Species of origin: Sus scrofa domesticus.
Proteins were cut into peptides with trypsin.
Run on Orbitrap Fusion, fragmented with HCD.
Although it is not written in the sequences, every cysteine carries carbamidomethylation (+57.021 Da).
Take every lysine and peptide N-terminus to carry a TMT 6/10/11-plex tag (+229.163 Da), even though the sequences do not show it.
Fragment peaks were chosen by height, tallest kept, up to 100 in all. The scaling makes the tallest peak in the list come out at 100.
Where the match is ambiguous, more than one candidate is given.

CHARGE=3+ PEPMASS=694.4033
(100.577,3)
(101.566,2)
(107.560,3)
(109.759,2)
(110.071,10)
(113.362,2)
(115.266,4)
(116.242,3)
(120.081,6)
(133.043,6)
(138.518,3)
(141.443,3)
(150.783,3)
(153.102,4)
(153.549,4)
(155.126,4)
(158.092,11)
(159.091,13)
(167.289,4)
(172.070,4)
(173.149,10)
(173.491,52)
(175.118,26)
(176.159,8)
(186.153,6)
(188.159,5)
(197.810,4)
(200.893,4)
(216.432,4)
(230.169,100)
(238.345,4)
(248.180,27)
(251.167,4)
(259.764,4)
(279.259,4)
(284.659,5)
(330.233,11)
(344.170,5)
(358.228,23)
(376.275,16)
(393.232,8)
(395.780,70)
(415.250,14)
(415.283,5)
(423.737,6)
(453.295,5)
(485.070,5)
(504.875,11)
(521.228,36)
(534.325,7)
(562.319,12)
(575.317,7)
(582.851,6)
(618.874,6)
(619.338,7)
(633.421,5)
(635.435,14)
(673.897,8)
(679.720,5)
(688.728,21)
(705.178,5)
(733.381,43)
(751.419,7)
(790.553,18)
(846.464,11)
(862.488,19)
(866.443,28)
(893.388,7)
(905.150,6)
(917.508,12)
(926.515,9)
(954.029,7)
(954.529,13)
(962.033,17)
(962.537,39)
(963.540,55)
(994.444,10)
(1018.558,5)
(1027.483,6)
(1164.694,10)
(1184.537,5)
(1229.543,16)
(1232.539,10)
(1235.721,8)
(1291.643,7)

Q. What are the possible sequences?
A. QGFGNIATSADGKK
Assignment confidence: 99%

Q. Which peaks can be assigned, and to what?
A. 376.275 is y1, 790.553 is y3, 395.780 is y3^2+, 453.295 is y4^2+, 1164.694 is y7, 582.851 is y7^2+, 862.488 is y13^2+, 358.228 is b1, 415.250 is b2, 562.319 is b3, 619.338 is b4, 733.381 is b5, 846.464 is b6, 917.508 is b7, 1018.558 is b8, 1291.643 is b11, 330.233 is a1, 534.325 is a3, 688.728 is p-17^3+, 120.081 is imm F, 230.169 is intact tag